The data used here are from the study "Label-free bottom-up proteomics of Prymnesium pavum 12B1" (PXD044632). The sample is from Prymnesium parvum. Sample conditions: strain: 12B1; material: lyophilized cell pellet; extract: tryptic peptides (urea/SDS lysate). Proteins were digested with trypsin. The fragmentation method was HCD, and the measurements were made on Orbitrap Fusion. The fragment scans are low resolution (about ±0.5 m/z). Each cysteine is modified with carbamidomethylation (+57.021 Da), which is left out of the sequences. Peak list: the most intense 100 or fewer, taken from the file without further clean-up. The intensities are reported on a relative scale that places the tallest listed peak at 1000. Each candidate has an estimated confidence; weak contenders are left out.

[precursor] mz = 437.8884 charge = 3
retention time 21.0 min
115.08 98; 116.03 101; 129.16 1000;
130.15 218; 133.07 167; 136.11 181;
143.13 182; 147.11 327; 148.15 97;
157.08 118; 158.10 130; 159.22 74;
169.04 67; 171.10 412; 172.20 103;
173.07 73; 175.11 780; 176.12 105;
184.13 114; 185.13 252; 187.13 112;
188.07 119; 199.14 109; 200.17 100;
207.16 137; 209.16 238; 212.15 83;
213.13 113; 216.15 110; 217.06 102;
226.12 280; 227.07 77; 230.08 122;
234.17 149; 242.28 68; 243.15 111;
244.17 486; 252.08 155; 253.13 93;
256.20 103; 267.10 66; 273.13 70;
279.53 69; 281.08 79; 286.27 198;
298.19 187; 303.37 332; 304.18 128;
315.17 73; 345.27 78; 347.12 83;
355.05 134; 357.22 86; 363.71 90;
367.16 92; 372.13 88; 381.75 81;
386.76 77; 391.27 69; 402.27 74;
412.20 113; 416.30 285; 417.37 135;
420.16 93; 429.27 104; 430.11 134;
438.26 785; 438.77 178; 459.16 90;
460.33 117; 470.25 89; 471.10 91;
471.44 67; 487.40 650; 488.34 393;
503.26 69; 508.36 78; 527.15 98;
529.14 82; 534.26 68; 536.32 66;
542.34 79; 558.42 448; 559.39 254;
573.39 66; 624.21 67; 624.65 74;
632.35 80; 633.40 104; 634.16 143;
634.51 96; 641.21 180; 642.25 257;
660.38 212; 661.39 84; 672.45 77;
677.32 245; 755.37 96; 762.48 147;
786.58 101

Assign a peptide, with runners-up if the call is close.
DNCHNIAAIKR
Reliability: very strong

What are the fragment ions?
157.08 y1-H2O; 158.10 y1-NH3; 175.11 y1; 230.08 b2; 244.17 y4++; 303.37 y2; 372.13 b3-H2O; 416.30 y3; 487.40 y4; 527.15 b4; 558.42 y5; 624.21 b5-NH3; 641.21 b5

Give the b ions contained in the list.
b2, b4 and b5.

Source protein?
Uncharacterized protein (AB1Y20_001335, A0AB34K7X1), residues 187 to 197.

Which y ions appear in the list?
y1, y2, y3, y4 and y5.